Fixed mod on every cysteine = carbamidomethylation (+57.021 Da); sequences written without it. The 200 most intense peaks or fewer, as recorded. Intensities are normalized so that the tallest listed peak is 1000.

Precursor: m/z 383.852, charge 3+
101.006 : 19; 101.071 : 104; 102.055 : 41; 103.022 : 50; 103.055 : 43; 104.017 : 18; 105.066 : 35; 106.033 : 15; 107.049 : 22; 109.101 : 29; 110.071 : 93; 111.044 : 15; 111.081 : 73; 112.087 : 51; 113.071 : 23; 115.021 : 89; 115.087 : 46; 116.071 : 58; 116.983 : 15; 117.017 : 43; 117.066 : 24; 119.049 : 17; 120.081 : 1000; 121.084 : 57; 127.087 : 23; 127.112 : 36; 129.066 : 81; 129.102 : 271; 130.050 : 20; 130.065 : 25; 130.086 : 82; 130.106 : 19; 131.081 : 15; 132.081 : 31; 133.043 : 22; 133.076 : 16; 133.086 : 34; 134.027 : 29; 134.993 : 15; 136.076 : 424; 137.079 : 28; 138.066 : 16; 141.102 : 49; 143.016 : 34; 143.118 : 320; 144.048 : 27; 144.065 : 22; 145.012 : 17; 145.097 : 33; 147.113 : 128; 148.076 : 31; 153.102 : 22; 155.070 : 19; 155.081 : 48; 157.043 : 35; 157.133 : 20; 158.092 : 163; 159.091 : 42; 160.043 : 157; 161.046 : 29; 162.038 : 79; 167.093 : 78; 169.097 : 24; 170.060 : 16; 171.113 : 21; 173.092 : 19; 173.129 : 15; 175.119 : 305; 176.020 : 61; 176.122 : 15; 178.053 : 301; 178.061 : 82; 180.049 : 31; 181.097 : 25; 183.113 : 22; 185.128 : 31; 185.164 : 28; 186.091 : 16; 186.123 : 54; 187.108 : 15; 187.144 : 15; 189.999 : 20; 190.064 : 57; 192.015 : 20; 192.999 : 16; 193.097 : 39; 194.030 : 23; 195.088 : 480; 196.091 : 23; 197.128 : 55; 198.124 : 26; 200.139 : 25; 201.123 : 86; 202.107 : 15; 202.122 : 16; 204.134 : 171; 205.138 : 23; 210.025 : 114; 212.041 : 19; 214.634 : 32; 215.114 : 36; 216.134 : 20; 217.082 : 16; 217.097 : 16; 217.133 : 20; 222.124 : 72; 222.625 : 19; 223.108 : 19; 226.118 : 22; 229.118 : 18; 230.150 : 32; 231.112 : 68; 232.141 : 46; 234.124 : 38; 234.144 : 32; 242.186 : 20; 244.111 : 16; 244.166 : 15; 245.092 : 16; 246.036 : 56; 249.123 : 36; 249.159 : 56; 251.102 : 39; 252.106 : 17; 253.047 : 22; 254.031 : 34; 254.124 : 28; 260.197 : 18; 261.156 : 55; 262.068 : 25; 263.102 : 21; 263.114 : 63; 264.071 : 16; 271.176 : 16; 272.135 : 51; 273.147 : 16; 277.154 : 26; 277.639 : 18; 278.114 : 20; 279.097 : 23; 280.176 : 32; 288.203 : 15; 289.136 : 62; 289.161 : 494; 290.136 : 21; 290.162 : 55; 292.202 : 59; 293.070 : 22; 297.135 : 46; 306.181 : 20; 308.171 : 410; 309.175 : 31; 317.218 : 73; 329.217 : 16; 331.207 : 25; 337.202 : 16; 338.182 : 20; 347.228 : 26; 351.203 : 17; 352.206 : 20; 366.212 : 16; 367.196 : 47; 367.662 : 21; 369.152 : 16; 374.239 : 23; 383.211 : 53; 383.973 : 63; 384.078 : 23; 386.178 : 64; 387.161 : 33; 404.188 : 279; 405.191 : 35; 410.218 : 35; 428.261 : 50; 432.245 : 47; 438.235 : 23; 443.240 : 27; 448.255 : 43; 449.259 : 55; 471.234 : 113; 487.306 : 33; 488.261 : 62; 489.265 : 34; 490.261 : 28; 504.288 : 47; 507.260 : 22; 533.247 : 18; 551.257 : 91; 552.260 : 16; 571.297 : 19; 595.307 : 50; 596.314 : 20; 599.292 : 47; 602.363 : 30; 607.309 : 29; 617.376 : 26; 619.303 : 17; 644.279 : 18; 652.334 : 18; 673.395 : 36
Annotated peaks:
mz,ion
175.12,y1 +R
232.14,y2 +G
289.16,y3 +G
404.19,y4 +D
551.26,y5 +F
195.09,b2 +GH
308.17,b3 +I
471.23,b4 +Y
599.29,b5 +Q
158.09,y1-NH3
215.11,y2-NH3
272.14,y3-NH3
386.18,y4-H2O
387.16,y4-NH3
533.25,y5-H2O
167.09,a2
280.18,a3
443.24,a4
571.30,a5
249.16,int. IY-CO
263.10,int. FD
277.15,int. IY
101.07,Q immonium
110.07,H immonium
112.09,R-NH3 immonium
120.08,F immonium
136.08,Y immonium
121.08,F immonium isotope
137.08,Y immonium isotope
176.12,y1 isotope
196.09,b2 isotope
290.16,y3 isotope
309.18,b3 isotope
405.19,y4 isotope
552.26,y5 isotope
First choice: GHIYQFDGGR
Conf.: confident
Modified residues: none | Explained intensity: 43% | Bonds covered: 8 of 9 | Observed mass: 1148.534 Da | Order not shown by the fragments: G1-H2

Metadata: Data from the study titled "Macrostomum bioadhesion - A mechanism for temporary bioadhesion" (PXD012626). The sample material stems from Macrostomum lignano. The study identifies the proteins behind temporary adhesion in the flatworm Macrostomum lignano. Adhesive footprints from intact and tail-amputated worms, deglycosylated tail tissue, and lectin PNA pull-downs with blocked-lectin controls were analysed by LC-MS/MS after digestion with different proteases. Experimental condition: strain: DV1; material: adhesive footprints. The sample was digested using trypsin. These are HCD spectra acquired on Q Exactive.